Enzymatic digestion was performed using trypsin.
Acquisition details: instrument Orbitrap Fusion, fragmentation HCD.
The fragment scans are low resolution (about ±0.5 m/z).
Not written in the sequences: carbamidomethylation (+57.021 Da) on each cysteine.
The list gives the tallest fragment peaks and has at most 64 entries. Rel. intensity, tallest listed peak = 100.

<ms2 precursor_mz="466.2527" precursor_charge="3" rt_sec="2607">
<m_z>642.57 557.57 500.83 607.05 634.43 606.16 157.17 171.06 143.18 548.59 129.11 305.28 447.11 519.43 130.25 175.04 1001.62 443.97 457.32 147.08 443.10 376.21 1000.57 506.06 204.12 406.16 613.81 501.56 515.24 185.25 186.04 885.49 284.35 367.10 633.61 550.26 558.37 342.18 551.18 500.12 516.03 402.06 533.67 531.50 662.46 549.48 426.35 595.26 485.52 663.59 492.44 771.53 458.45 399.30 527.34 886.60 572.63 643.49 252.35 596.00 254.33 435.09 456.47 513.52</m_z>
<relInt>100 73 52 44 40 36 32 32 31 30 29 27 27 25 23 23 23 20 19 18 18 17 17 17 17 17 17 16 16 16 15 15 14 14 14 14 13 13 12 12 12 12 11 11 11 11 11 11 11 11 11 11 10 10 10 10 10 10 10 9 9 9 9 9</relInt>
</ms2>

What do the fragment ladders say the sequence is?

Converting the precursor at m/z 466.2527 (3+) to neutral mass gives 1395.736 Da.

The y series goes from the C-terminus, and its starting value is water plus a proton (19.018):
y1 147.08: +128.06 = K/Q
y2 204.12: +57.04 = G
y3 305.28: +101.16 = T
y4 406.16: +100.88 = T
y5 519.43: +113.27 = L/I
y6 634.43: +115.00 = D
y7 771.53: +137.10 = H
y8 885.49: +113.96 = N
y9 1000.57: +115.08 = D
Last y ion to whole peptide (MH+): 396.17 = residues not identified by this step

b-ion series, N-terminus onward, starting at 1.007 (a proton):
b2 171.06: +170.05 = a gap that fits A + V, or G + L/I (order open)
b3 284.35: +113.29 = L/I

Between the cleavages of b 284.35 and y 1000.57, by the precursor mass: 112.83 = L/I

These steps get as far as [170.05]LLDNHDLTTG(K/Q), leaving the gaps open. Leu and Ile weigh the same, so both are written L.

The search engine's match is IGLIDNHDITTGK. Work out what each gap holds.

Gap 170.05 -> IG (170.106)
Whole peptide: calculated 1395.736 Da, measured 1395.736.

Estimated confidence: high
Explained peaks: 143.18 -> a2, 147.08 -> y1, 171.06 -> b2, 204.12 -> y2, 284.35 -> b3, 305.28 -> y3, 406.16 -> y4, 500.83 -> y9^2, 519.43 -> y5, 557.57 -> y10^2, 613.81 -> y11^2, 634.43 -> y6, 642.57 -> y12^2, 771.53 -> y7, 885.49 -> y8, 886.60 -> y8 M+1, 1000.57 -> y9